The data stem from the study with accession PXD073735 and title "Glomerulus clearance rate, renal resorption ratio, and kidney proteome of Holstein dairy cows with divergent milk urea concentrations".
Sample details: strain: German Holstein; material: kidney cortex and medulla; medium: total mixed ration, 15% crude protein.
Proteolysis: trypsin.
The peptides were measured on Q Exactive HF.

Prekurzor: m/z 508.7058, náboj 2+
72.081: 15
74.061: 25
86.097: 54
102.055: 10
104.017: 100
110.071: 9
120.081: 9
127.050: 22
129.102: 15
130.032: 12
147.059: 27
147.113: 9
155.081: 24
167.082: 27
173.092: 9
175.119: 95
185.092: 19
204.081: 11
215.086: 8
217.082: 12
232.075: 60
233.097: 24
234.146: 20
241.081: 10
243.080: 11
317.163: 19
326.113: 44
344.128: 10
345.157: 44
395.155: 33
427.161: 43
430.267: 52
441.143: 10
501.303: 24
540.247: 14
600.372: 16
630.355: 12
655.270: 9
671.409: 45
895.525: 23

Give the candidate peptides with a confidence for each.
EMTDLTC(triox)R
Probability: 90%

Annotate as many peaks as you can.
imm T 74.061, imm L/I 86.097, a1 102.055, y1 175.119, a2 233.097, b2-H2O 243.080, y2 326.113, b3-H2O 344.128, y3 427.161, y4 540.247, y5 655.270

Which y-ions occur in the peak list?
y1, y2, y3, y4 and y5.

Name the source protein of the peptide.
Acyl-coenzyme A synthetase ACSM1, mitochondrial (ACSM1, Q9BEA2), residues 90 to 97.

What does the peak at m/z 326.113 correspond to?
m/z 326.113 is assigned as y2, that is, the last 2 residues (CR), charge 1+.

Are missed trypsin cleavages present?
No.